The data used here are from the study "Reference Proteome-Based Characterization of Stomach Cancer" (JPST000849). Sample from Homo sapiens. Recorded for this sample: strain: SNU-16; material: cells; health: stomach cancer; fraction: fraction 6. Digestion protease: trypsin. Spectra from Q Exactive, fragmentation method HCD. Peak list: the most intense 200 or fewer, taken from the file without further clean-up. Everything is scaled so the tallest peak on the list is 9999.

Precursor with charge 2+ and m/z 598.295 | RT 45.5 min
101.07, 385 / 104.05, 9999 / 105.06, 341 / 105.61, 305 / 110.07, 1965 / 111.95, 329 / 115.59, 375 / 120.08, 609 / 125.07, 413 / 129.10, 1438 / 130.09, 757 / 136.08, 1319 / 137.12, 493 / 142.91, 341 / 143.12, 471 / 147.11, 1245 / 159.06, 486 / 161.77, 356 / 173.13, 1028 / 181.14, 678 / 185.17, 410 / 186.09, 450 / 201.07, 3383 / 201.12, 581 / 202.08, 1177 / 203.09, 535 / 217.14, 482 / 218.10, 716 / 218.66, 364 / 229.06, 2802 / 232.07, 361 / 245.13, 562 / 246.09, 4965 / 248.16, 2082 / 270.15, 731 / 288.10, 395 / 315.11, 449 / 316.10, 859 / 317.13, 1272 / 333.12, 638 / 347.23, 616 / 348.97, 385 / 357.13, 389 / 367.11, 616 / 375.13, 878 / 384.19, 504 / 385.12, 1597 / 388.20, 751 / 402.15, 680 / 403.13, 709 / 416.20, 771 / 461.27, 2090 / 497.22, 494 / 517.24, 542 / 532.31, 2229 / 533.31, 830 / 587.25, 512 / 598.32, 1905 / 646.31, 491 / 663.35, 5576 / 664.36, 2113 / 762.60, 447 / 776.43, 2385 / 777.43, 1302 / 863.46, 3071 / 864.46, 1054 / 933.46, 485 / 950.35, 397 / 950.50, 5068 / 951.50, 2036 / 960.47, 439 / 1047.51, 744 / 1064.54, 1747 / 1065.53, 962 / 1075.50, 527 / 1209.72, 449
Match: MNSSIMANVTK - 0.99
Modified residues: none; Explained intensity: 69%; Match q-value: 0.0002
Peaks accounted for: 104.05 imm M | 663.35 y6 | 950.50 y9 | 246.09 b2 | 863.46 y8 | 229.06 b2-17 | 776.43 y7 | 532.31 y5 | 664.36 y6+i | 461.27 y4 | 248.16 y2 | 951.50 y9+i | 1064.54 y10 | 129.10 y1-18 | 317.13 MAN internal | 147.11 y1 | 202.08 NS internal | 864.46 y8+i | 173.13 SI-28 internal | 316.10 b3-17 | 533.31 y5+i | 416.20 MANV internal | 130.09 y1-17 | 1047.51 y10-17 | 218.10 a2 | 403.13 b4-17 | 402.15 b4-18 | 333.12 b3 | 347.23 y3 | 201.12 SI internal | 245.13 IM internal | 203.09 MA internal | 217.14 IM-28 internal | 186.09 AN internal | 315.11 b3-18 | 105.06 imm M+i